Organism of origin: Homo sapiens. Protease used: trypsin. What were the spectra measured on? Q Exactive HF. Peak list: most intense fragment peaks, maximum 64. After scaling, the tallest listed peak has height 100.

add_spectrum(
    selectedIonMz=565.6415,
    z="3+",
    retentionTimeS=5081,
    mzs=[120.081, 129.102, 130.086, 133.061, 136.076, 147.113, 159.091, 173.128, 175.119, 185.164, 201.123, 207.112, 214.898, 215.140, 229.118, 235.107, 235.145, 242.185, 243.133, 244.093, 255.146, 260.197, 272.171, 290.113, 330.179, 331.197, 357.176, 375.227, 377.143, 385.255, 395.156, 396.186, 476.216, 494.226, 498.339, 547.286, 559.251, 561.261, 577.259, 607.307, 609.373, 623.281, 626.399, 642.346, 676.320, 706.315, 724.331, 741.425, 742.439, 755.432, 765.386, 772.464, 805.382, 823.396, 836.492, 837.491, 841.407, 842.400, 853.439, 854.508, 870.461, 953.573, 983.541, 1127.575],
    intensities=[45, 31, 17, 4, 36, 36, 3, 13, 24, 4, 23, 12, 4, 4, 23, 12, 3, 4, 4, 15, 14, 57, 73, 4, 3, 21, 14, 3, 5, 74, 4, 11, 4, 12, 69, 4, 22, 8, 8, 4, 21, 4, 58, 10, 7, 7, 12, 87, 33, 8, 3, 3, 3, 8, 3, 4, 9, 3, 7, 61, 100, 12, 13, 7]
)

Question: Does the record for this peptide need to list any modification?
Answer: Nope.

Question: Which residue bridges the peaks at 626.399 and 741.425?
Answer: Observed 115.026, residue mass 115.027, matched to aspartate (D).

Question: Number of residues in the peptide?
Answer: Residues: 15.

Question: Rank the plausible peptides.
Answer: FSISGSYVLDQILPR (prob. 99%)

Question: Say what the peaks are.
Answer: 120.081: imm(F); 136.076: imm(Y); 173.128: internal SI-CO; 175.119: y1; 201.123: internal SI; 207.112: a2; 229.118: internal LD; 235.107: b2; 244.093: internal DQ; 255.146: y2-NH3; 272.171: y2; 330.179: b3-H2O; 357.176: internal LDQ; 385.255: y3; 395.156: internal SGSY; 498.339: y4; 561.261: b6-H2O; 609.373: y5-NH3; 626.399: y5; 724.331: b7-H2O; 741.425: y6; 823.396: b8-H2O; 836.492: y7-H2O; 841.407: b8; 854.508: y7; 953.573: y8